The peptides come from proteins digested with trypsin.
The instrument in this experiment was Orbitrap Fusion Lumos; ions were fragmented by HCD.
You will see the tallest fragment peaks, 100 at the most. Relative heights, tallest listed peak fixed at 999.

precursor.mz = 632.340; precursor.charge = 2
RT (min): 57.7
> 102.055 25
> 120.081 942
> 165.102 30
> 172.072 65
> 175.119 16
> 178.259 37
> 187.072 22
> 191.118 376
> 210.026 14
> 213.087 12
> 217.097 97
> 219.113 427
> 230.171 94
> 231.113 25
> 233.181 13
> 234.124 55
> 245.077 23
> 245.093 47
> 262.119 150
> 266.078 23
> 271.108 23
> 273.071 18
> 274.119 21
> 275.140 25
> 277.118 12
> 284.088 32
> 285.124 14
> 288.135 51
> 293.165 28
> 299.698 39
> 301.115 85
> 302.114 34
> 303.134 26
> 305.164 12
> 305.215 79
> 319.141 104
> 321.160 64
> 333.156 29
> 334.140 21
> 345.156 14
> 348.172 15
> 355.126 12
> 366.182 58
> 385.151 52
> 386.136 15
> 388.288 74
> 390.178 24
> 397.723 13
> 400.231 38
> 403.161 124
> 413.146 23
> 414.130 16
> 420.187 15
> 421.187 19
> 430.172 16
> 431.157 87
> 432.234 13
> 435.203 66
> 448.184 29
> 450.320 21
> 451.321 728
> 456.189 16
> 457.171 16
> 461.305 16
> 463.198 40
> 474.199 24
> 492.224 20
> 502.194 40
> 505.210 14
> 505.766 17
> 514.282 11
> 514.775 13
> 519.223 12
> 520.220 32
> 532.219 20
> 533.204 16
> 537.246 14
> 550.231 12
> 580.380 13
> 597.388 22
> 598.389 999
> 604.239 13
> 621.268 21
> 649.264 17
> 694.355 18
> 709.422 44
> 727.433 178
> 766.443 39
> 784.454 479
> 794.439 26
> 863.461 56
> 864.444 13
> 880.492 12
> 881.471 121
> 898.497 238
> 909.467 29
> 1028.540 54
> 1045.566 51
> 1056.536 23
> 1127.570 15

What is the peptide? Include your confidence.
  FAFNGEFK[TMTpro] 99%

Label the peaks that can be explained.
598.389: y2+
120.081: imm F
451.321: y1+
784.454: y4+
219.113: b2+
191.118: a2+
898.497: y5+
727.433: y3+
262.119: internal-FN
881.471: y5-NH3+
319.141: internal-FNG
301.115: internal-NGE
305.215: intact tag
172.072: internal-NG
366.182: b3+
234.124: internal-FN-CO
1028.540: y6-NH3+
1045.566: y6+
709.422: y3-H2O+
463.198: b4-NH3+
766.443: y4-H2O+
520.220: b5-NH3+
333.156: internal-AFN
448.184: internal-FNGE
102.055: imm E
390.178: internal-AFNG
187.072: internal-GE
334.140: internal-GEF
649.264: b6-NH3+
348.172: b3-H2O+
537.246: b5+
580.380: y2-H2O+
514.775: y6-NH3++
277.118: internal-EF
880.492: y5-H2O+
514.282: y6-H2O++

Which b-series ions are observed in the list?
b2, b3 and b5.

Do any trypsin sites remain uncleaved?
Zero missed sites.

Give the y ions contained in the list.
y1, y2, y3, y4, y5 and y6.